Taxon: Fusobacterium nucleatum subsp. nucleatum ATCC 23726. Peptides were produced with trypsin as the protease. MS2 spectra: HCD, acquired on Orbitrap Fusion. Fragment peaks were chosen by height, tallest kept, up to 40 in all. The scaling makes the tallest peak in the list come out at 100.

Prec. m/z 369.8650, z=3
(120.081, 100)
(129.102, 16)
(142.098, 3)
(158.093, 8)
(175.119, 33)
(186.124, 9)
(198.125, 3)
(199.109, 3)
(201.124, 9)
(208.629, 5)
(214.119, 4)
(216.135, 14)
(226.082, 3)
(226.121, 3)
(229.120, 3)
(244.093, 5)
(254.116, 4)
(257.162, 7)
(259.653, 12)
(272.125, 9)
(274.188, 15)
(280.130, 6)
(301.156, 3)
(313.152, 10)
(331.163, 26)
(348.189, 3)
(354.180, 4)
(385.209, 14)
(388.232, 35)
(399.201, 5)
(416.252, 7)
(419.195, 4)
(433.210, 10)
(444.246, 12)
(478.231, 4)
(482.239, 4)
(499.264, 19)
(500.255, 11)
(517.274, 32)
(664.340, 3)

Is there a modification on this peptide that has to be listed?
The answer is no.

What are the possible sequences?
SKDIFENVR, secure, 99%

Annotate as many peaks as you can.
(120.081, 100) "imm F"
(129.102, 16) "unassigned"
(142.098, 3) "unassigned"
(158.093, 8) "y1-17"
(175.119, 33) "y1"
(186.124, 9) "int NV-28"
(198.125, 3) "b2-18"
(199.109, 3) "b2-17"
(201.124, 9) "int DI-28"
(208.629, 5) "unassigned"
(214.119, 4) "int NV"
(216.135, 14) "b2"
(226.082, 3) "int EN-18"
(226.121, 3) "unassigned"
(229.120, 3) "int DI"
(244.093, 5) "int EN"
(254.116, 4) "unassigned"
(257.162, 7) "y2-17"
(259.653, 12) "unassigned"
(272.125, 9) "unassigned"
(274.188, 15) "y2"
(280.130, 6) "unassigned"
(301.156, 3) "unassigned"
(313.152, 10) "b3-18"
(331.163, 26) "b3"
(348.189, 3) "unassigned"
(354.180, 4) "unassigned"
(385.209, 14) "unassigned"
(388.232, 35) "y3"
(399.201, 5) "unassigned"
(416.252, 7) "a4"
(419.195, 4) "unassigned"
(433.210, 10) "unassigned"
(444.246, 12) "b4"
(478.231, 4) "unassigned"
(482.239, 4) "unassigned"
(499.264, 19) "y4-18"
(500.255, 11) "unassigned"
(517.274, 32) "y4"
(664.340, 3) "y5"

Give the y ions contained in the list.
y1, y2, y3, y4 and y5.

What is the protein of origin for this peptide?
Histidine ammonia-lyase 1 (hutH1, Q8RFC2), residues 432 to 440.

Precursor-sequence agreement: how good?
The calculated m/z is 369.8646, so the error is +1.0 ppm.